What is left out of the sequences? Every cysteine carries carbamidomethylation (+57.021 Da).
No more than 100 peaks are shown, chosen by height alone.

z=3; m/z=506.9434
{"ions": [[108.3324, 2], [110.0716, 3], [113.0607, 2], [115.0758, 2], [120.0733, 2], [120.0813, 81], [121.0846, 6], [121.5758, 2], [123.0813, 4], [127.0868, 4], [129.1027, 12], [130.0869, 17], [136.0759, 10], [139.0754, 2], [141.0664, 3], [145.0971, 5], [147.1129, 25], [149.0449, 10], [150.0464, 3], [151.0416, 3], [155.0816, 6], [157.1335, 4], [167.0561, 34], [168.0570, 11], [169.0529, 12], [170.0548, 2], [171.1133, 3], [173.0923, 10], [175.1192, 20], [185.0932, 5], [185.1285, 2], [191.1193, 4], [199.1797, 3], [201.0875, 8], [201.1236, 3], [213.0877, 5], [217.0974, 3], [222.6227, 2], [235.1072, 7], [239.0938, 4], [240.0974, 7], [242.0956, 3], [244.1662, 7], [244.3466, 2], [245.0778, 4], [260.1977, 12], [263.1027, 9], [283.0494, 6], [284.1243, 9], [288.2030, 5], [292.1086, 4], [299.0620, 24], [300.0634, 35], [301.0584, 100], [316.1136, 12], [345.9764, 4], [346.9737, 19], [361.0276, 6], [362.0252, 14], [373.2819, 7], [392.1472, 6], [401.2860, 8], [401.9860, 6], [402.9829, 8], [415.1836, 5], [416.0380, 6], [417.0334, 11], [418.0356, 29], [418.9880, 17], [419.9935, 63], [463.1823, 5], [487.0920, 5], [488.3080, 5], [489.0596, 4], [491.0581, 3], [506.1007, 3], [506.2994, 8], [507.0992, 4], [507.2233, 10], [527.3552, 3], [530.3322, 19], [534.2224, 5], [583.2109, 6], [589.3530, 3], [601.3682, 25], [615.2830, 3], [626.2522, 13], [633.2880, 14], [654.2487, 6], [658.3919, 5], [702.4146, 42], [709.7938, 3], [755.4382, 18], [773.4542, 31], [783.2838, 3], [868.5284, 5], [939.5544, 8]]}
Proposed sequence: FDEAVAIATAELLR 99%
Modifications: none
Matched intensity: 31%
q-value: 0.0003
Measured neutral mass: 1517.808 Da
Stretches of unproven order: F1-D2, V5-A6
Peak identities:
120.0813	imm. F
702.4146	y6
773.4542	y7
601.3682	y5
175.1192	y1
530.3322	y4
755.4382	y7-H2O
633.2880	b6
316.1136	int. DEA
263.1027	b2
401.2860	y3
939.5544	y9-H2O
235.1072	a2
121.0846	imm. F isotope
392.1472	b3
868.5284	y8-H2O
288.2030	y2
415.1836	int. DEAV
463.1823	b4
615.2830	b6-H2O

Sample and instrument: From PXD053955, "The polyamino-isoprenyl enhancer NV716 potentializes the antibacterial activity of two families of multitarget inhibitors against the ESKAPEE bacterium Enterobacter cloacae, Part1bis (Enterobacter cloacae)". The sample was taken from Enterobacter cloacae. The sample: strain: ATCC 23355; material: cell lysate; extract: streptavidin enrichment of click-labelled proteins. The protein sample was treated with trypsin for digestion. What were the spectra measured on? Q Exactive Plus. These are deconvoluted peaks, so an ion of higher charge, the precursor included, can appear at its 1+ m/z.